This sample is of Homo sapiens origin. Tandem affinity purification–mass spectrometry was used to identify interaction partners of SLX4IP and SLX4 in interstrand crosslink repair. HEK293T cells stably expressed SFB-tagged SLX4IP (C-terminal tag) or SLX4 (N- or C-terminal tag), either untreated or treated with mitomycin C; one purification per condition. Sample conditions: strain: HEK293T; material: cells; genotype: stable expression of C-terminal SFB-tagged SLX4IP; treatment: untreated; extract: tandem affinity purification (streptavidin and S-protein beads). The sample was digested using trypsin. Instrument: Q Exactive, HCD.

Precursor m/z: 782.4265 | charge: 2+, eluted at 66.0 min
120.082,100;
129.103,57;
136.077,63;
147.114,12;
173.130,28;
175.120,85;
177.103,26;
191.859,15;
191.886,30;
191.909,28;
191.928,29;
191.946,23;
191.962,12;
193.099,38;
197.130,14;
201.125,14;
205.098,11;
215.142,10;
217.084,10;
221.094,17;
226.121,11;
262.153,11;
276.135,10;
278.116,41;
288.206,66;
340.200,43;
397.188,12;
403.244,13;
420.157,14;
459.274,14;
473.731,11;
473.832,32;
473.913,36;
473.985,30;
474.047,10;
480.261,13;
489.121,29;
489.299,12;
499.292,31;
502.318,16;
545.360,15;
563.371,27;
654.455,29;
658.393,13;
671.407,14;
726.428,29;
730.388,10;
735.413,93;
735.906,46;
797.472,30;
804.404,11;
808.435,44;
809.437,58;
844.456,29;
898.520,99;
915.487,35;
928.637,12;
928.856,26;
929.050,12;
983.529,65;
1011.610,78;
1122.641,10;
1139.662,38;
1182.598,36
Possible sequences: {"GYGFQITAYFLKR": 0.99}
Formula: C76H110N18O18; Calculated monoisotopic mass: 1562.8245 Da; Error: +8.9 ppm; Cleavages seen: 9 of 12; Source protein: Protein SLX4IP (SLX4IP, Q5VYV7); Residues whose order the peaks leave open: G1-Y2, F10-K12
Peak assignments:
120.082,F immonium
136.077,Y immonium
175.120,y1
193.099,a2
221.094,b2
278.116,b3
545.360,y4-H2O
563.371,y4
726.428,y5
797.472,y6
898.520,y7
1011.610,y8
1122.641,y9-NH3
1139.662,y9